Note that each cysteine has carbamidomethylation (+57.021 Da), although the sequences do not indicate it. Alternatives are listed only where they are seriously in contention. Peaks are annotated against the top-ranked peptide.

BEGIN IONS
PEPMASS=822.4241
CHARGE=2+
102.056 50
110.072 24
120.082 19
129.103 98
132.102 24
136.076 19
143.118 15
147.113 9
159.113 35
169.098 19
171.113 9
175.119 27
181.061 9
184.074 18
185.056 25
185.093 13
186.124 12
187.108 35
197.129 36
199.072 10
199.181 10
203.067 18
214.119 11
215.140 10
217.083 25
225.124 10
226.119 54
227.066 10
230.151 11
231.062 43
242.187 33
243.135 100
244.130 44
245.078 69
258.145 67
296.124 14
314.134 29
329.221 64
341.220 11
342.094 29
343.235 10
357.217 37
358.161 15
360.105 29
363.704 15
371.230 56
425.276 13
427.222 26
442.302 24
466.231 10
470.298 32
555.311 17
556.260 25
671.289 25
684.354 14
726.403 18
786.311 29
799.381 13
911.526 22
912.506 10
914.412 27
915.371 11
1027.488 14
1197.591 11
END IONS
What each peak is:
102.056,Imm-E
132.102,y1+
159.113,a2+
169.098,b2-H2O+
187.108,b2+
226.119,b3-H2O+
243.135,y2-H2O+
244.130,b3+
258.145,int(SGL)
296.124,int(PSE-H2O)
314.134,int(PSE)
329.221,a4+
342.094,int(EDD-H2O)
357.217,b4+
358.161,y3-H2O+
360.105,int(EDD)
371.230,int(SGLL)
427.222,int(PSEL)
442.302,a5+
470.298,b5+
556.260,int(PSELE)
671.289,int(PSELED)
911.526,b9+
Candidates:
  VSGLLKPSELEDDEL | 0.90
Mods: none | Intensity explained: 51% | Bond coverage: 6 of 14 | From protein: Exportin-1 (NCU01820, Q7RWC2) | Taxon: Neurospora crassa | Observed mass: 1642.834 Da

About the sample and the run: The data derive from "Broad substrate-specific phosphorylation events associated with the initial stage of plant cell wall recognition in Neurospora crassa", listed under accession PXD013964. This one is from Neurospora crassa. Conditions of this sample: strain: FGSC 2489; genotype: wild type; medium: Vogel's salts, pre-grown on 2% sucrose; treatment: D-xylose; dose: 2 mM; time: 2 minute. Proteolysis was carried out with trypsin. Acquisition was done on Q Exactive.